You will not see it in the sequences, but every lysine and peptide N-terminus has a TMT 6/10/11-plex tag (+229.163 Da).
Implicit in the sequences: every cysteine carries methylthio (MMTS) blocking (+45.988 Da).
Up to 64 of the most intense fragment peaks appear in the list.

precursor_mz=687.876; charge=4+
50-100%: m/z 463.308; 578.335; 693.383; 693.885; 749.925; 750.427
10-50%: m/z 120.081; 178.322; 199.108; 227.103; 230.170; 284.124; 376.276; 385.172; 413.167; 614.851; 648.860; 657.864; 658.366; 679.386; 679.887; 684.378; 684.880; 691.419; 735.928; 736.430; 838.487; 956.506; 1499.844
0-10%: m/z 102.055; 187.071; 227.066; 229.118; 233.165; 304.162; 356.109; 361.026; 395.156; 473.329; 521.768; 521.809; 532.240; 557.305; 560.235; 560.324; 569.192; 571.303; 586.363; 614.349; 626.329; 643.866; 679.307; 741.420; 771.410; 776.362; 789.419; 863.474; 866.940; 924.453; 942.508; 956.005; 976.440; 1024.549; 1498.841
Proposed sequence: Y[Phospho]KVLNASAIPEGQ[Deamidated]FIDSK, probability 85%
Molecular formula: C114[13C]12H202N24[15N]3O38P; Share of listed intensity explained: 79%; Cleavages seen: 11 of 17; Order taken from the database: Y1-L4, N5-A6, P10-E11, G12-Q13
Peak assignments:
- 102.055: Imm-E
- 120.081: Imm-F
- 187.071: internal-EG
- 199.108: internal-PE-CO
- 227.103: internal-PE
- 229.118: internal-ID
- 230.170: cleaved tag
- 284.124: internal-PEG
- 376.276: y1
- 413.167: internal-PEGQ[Deamidated]
- 463.308: y2
- 521.809: b4^2
- 560.235: internal-PEGQ[Deamidated]F
- 560.324: y3-H2O
- 578.335: y3
- 614.349: b6^2
- 614.851: b6^2 isotope
- 648.860: b7-H2O^2
- 657.864: b7^2
- 658.366: b7^2 isotope
- 684.378: b8-H2O^2
- 684.880: b8-H2O^2 isotope
- 691.419: y4
- 693.383: b8^2
- 693.885: b8^2 isotope
- 749.925: b9^2
- 750.427: b9^2 isotope
- 838.487: y5
- 956.005: b13^2
- 1024.549: y7
- 1498.841: b9
- 1499.844: b9 isotope

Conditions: Material from Mus musculus was analysed. Conditions of this sample: strain: C57BL/6J; material: quadriceps muscle; extract: TiO2 phosphopeptide enrichment (acetyl-lysine flow-through); sex: male; mixed groups: young, aged, aged + Corylin, pooled reference. Proteolysis was carried out with trypsin. Measured on Orbitrap Fusion Lumos.